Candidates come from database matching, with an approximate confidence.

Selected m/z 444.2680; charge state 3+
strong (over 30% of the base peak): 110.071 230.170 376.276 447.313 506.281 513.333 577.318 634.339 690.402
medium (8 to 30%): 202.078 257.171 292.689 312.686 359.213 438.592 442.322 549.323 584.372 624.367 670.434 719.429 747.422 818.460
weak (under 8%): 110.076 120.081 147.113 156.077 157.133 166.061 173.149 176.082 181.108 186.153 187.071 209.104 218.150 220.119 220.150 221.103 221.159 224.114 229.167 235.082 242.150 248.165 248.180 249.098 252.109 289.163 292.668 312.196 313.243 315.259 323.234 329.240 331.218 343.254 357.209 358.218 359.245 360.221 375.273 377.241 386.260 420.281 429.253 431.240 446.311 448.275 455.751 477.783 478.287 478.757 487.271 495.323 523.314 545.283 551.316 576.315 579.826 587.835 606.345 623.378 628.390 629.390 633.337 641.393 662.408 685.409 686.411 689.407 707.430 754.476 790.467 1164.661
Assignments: y1 = 376.28, y2 = 447.31, y3 = 584.37, y3++ = 292.69, y5 = 754.48, y7++ = 477.78, b1 = 377.24, b2 = 448.28, b3 = 577.32, b4 = 634.34, b5 = 747.42, a2 = 420.28, a3 = 549.32, a4 = 606.35, a5 = 719.43, precursor-NH3+++ = 438.59, internal HA-CO = 181.11, internal EG = 187.07, internal HA = 209.10, imm H = 110.07, imm F = 120.08, intact tag = 230.17
Peptide matches:
#1 (tmt)-FAEGIHAK(tmt), firm, 99%
Chemical formula: C56[13C]8H101N13[15N]2O15; Calculated monoisotopic mass: 1329.7811 Da; Precursor mass error: +0.8 ppm; Matched intensity: 58%; Bonds covered: 7 of 7; Stretches of unproven order: none

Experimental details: The sample analysed here came from Chryseobacterium sp. P567. Sample details: strain: WX1; material: cells; time: 24 h; medium: doxycycline degradation medium. Digestion enzyme: trypsin. MS2 spectra: HCD, acquired on Orbitrap Exploris 480.